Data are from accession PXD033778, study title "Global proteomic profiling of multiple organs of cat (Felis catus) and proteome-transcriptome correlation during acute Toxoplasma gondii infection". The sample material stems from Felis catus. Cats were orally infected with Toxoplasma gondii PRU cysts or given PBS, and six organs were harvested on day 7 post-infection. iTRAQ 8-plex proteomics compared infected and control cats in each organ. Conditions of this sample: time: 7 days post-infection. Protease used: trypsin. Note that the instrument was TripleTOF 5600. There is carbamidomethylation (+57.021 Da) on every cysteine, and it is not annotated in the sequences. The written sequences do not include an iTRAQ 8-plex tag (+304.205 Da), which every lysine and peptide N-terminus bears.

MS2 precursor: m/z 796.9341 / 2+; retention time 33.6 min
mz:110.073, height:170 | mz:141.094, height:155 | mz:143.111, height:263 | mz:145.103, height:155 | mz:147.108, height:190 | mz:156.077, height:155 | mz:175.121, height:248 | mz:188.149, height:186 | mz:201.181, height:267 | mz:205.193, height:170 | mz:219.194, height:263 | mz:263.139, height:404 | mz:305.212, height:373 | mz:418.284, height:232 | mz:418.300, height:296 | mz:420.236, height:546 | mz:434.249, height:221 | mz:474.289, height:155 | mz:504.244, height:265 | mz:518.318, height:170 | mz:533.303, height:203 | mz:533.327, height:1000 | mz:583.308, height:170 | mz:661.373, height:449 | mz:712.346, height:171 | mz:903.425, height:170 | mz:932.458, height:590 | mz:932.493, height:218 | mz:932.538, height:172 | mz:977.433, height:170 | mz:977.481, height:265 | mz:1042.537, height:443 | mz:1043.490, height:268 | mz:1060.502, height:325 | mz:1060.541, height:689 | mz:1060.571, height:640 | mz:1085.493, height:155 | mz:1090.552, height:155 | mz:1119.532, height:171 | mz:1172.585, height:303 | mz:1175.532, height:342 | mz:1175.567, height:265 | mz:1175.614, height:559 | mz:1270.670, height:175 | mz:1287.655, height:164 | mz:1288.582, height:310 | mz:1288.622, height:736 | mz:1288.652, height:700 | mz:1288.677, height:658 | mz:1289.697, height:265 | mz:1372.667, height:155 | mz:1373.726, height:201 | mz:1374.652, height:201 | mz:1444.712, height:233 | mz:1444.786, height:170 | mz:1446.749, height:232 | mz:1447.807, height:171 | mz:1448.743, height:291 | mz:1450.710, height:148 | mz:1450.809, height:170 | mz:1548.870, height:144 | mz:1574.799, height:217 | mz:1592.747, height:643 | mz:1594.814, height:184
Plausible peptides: {"LDQPMTEIVSR": "90%"}
Chemical formula: C61[13C]7H117N18[15N]O22S
Calculated monoisotopic mass: 1591.8546 Da
Share of listed intensity explained: 21%
Bond coverage: 4 of 10
Observed mass: 1591.854 Da
Annotation: 175.121 [y(1)], 932.493 [y(8)], 1060.541 [y(9)], 1175.567 [y(10)], 418.300 [b(1)], 533.327 [b(2)], 661.373 [b(3)], 1042.537 [y(9)-H2O], 305.212 [intact tag]